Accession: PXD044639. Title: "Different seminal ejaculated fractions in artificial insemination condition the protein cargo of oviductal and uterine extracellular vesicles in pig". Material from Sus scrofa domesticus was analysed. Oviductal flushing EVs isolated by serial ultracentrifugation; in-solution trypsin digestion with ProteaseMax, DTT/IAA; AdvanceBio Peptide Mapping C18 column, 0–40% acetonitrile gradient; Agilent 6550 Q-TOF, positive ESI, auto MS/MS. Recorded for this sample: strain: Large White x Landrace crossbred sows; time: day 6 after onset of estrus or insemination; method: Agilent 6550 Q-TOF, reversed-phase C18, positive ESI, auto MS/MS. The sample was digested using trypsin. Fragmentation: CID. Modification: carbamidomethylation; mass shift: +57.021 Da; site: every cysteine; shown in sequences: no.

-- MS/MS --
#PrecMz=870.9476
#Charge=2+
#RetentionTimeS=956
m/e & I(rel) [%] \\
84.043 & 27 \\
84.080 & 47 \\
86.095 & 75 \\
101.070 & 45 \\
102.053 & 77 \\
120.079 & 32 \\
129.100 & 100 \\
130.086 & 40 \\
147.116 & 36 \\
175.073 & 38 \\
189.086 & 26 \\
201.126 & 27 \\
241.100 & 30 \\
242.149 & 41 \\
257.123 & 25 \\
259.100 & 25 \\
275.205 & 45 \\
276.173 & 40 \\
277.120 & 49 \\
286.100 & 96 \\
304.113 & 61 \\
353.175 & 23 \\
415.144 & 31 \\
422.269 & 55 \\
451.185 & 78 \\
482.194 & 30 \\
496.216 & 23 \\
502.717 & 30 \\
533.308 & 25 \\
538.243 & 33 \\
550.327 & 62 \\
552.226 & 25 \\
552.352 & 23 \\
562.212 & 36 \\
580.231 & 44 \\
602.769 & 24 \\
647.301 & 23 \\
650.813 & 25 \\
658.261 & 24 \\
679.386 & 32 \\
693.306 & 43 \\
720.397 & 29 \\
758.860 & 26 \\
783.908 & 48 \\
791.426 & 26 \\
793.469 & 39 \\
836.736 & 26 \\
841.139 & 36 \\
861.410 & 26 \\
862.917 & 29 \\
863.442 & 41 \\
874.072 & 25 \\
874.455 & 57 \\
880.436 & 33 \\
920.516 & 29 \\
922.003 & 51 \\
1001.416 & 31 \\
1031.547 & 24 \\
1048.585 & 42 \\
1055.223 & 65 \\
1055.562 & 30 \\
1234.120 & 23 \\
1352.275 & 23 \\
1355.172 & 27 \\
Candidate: SSEFELQQLEQFKK (confidence 0.99)
Explained intensity: 43%
Bonds covered: 10 of 13
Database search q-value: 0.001
Fragment assignments: 84.04 (imm E-H2O); 84.08 (imm K-NH3); 86.10 (imm L/I); 101.07 (imm Q); 120.08 (imm F); 130.09 (y1-NH3); 175.07 (b2); 275.21 (y2); 286.10 (b3-H2O); 304.11 (b3); 422.27 (y3); 451.19 (b4); 533.31 (y4-NH3); 550.33 (y4); 552.23 (a5); 562.21 (b5-H2O); 580.23 (b5); 679.39 (y5); 693.31 (b6); 783.91 (y12^2+); 920.52 (y7); 1031.55 (y8-NH3); 1048.59 (y8)